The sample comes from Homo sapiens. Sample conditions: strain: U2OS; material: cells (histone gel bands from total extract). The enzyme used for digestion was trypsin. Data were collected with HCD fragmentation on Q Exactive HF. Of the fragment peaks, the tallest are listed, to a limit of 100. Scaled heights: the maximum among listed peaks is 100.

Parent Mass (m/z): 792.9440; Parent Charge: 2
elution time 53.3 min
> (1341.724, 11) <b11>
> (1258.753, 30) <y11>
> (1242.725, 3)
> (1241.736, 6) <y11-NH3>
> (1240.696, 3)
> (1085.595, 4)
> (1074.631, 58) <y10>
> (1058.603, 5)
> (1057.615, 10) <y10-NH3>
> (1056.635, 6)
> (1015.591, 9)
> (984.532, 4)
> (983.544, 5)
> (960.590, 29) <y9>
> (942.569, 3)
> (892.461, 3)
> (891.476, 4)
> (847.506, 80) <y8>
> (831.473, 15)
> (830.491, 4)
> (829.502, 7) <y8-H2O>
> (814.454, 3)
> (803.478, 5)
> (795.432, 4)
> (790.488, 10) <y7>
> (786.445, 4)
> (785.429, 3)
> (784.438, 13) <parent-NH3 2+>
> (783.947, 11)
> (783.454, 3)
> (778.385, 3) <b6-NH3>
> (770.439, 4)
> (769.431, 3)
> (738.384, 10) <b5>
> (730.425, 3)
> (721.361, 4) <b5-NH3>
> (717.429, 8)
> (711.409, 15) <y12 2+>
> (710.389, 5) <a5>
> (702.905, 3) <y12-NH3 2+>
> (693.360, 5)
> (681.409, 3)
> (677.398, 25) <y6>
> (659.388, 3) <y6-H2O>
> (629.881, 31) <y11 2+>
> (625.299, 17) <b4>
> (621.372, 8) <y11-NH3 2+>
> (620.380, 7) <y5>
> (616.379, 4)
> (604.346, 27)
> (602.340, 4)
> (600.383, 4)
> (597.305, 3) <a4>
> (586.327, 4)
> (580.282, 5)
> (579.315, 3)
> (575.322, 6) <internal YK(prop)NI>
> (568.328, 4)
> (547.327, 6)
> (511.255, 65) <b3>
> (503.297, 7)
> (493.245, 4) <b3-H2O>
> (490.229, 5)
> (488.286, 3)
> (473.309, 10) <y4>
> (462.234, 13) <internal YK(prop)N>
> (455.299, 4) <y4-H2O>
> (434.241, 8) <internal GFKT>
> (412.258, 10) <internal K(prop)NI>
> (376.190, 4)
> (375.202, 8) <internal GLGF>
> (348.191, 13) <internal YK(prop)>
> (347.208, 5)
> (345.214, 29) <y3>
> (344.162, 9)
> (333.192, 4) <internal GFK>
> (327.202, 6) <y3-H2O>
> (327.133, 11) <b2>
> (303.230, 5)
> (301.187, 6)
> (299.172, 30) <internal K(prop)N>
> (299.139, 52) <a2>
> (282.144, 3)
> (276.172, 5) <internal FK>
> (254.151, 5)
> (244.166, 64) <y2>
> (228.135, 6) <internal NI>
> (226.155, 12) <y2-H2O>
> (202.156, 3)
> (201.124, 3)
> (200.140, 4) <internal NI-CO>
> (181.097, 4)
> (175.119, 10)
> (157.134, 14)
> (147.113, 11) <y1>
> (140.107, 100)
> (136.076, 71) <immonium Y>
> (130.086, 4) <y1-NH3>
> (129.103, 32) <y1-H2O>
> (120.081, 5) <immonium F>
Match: YYK(prop)NIGLGFKTPK
Probability correct: 90%
PTMs: propionylation on K3
Precursor error: +1.4 ppm
Explained intensity: 70%
Protein: Small ribosomal subunit protein uS17 (RPS11, P62280)
Order taken from the database: none